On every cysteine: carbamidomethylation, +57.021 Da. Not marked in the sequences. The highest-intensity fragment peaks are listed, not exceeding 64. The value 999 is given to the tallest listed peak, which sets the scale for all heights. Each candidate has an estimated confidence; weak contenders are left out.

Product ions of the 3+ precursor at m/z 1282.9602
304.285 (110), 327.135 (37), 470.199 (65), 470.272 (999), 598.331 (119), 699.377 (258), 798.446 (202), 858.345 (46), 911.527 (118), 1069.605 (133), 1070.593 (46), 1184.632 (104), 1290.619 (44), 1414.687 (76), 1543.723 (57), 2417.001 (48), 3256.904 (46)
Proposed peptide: GDGVVFLSGFSELVNETEIFYETEDGTLVTQPPTR (prob. 0.60); alternatively none of these (prob. 0.40)
Precursor neutral mass: 3845.859 Da
Fragment assignments:
- y4+, 470.272
- y6+, 699.377
- y7+, 798.446
- y10+, 1069.605
- y5+, 598.331
- y8+, 911.527
- y11+, 1184.632

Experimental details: The sample material stems from Toxoplasma gondii GT1. Conditions of this sample: material: tachyzoites. Proteolysis: trypsin. Which instrument? Q Exactive.